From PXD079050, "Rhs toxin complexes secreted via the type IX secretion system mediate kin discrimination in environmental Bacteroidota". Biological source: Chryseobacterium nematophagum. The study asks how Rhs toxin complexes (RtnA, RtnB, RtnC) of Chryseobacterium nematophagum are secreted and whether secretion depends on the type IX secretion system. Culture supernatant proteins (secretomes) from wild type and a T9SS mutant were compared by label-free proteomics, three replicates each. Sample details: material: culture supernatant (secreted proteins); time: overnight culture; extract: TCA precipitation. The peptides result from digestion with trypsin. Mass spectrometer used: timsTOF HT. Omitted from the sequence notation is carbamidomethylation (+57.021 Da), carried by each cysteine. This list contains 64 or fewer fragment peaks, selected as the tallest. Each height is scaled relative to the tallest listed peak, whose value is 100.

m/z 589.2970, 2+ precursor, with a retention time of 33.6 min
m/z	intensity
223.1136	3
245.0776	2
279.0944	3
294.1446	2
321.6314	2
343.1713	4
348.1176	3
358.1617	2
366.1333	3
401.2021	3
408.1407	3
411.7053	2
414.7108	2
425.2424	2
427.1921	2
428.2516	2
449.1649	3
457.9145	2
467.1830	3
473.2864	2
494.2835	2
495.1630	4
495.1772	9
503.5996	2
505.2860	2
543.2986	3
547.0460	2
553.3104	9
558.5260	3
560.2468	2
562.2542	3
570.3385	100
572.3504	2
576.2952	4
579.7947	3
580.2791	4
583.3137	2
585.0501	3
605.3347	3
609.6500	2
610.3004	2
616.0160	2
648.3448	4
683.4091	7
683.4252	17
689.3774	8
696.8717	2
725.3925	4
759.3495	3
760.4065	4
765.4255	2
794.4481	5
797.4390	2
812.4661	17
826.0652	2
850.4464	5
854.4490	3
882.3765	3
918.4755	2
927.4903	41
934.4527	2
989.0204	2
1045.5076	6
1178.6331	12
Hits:
1. SYDELPLNAR | almost certain
Mods: none
Elemental formula: C51H80N14O18
Share of listed intensity explained: 60%
Bond coverage: 5 of 9
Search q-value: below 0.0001
Stretches of unproven order: S1-Y2, L7-R10
What each peak is: a2 (223.1136) | int DE (245.0776) | y3-NH3 (343.1713) | b3-H2O (348.1176) | int DEL (358.1617) | b3 (366.1333) | int YDE (408.1407) | a4 (467.1830) | y4 (473.2864) | b4 (495.1772) | y5-NH3 (553.3104) | y5 (570.3385) | y6 (683.4252) | y7-H2O (794.4481) | y7 (812.4661) | y8 (927.4903)